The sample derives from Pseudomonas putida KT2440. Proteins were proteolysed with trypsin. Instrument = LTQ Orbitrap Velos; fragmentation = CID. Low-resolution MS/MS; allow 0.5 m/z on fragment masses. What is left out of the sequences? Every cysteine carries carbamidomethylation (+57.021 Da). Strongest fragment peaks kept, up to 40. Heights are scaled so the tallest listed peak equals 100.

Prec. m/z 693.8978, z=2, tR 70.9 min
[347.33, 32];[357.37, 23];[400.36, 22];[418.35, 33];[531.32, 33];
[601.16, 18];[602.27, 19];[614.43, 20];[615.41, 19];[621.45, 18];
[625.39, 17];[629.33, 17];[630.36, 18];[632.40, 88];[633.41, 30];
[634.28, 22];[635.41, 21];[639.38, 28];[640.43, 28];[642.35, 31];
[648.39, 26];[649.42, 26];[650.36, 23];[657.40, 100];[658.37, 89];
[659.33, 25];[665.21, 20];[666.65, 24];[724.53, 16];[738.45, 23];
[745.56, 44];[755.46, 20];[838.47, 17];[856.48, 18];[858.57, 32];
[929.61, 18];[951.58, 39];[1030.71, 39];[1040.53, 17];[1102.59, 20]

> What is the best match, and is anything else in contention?
NEITALLTLATAR, confident, 99%

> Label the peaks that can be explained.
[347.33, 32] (y3);[357.37, 23] (b3);[400.36, 22] (y4-H2O);[418.35, 33] (y4);[531.32, 33] (y5);
[601.16, 18] (unknown);[602.27, 19] (unknown);[614.43, 20] (y6-H2O or a6);[615.41, 19] (unknown);[621.45, 18] (unknown);
[625.39, 17] (b6-NH3);[629.33, 17] (unknown);[630.36, 18] (unknown);[632.40, 88] (y6);[633.41, 30] (y6+i);
[634.28, 22] (unknown);[635.41, 21] (unknown);[639.38, 28] (unknown);[640.43, 28] (unknown);[642.35, 31] (b6);
[648.39, 26] (unknown);[649.42, 26] (unknown);[650.36, 23] (unknown);[657.40, 100] (unknown);[658.37, 89] (unknown);
[659.33, 25] (unknown);[665.21, 20] (unknown);[666.65, 24] (unknown);[724.53, 16] (unknown);[738.45, 23] (b7-NH3);
[745.56, 44] (y7);[755.46, 20] (b7);[838.47, 17] (b8-H2O);[856.48, 18] (b8);[858.57, 32] (y8);
[929.61, 18] (y9);[951.58, 39] (b9-H2O);[1030.71, 39] (y10);[1040.53, 17] (b10);[1102.59, 20] (unknown)

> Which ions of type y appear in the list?
y3, y4, y5, y6, y7, y8, y9 and y10.

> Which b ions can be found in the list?
b3, b6, b7, b8 and b10.

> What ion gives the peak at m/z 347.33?
m/z 347.33 is due to y3, that is, the last 3 residues (TAR), charge 1+.